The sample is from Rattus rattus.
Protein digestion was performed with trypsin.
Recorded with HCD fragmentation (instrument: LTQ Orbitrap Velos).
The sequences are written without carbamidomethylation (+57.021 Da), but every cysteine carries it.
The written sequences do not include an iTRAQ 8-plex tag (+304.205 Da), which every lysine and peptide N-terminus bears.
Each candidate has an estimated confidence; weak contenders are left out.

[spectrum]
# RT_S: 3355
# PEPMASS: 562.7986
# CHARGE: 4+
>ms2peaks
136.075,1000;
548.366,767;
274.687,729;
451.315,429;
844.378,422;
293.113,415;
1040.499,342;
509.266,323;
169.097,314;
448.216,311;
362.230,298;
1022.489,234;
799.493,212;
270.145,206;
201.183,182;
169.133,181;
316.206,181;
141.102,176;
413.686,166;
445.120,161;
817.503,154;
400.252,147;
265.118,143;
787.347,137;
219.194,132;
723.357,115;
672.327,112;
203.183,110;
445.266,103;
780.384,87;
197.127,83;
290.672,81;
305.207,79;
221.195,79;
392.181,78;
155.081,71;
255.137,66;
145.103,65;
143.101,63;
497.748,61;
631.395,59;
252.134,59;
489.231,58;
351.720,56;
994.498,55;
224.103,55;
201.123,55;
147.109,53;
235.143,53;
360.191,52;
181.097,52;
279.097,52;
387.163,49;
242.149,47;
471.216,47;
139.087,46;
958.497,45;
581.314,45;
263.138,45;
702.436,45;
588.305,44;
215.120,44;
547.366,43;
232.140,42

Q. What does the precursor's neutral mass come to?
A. Taking the proton mass 1.00728 off the m/z and then multiplying by 4 gives 2247.165 Da.

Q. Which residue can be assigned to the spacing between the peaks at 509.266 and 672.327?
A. Peak-to-peak difference 163.061; matches tyrosine (Y), residue mass 163.063.

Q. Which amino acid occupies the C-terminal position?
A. The residue is lysine (K).

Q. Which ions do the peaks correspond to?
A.
immonium Y 136.075
y2 548.366
y2++ 274.687
y1 451.315
b5 844.378
internal YE 293.113
b7 1040.499
b2 509.266
internal PA 169.097
b1 362.230
b7-H2O 1022.489
y5-H2O 799.493
internal PAT 270.145
internal PV-CO 169.133
y3-H2O++ 316.206
internal PA-CO 141.102
y5 817.503
y5-H2O++ 400.252
internal YE-CO 265.118
b4 787.347
b4-CH4SO 723.357
b3 672.327
b2-CH4SO 445.266
b5-CH4SO 780.384
internal PV 197.127
intact tag 305.207
internal VYE 392.181
internal GP 155.081
y3-H2O 631.395
internal PAT-H2O 252.134
internal PVYE 489.231
y4-H2O++ 351.720
internal VY-CO 235.143
internal PVY 360.191
internal YD 279.097
internal VY 263.138
y4-H2O 702.436
internal PVYEV 588.305

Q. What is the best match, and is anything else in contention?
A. GM[+15.9949]YDGPVYEVPATPK
Conf.: 99%

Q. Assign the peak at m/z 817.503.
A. m/z 817.503 = y5; the last 5 residues (PATPK), charge 1+.

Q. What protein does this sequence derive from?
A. Dihydropyrimidinase-related protein 1 (Crmp1, Q62950, Rattus norvegicus), residues 497 to 511.

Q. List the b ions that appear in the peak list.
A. b1, b2, b3, b4, b5 and b7.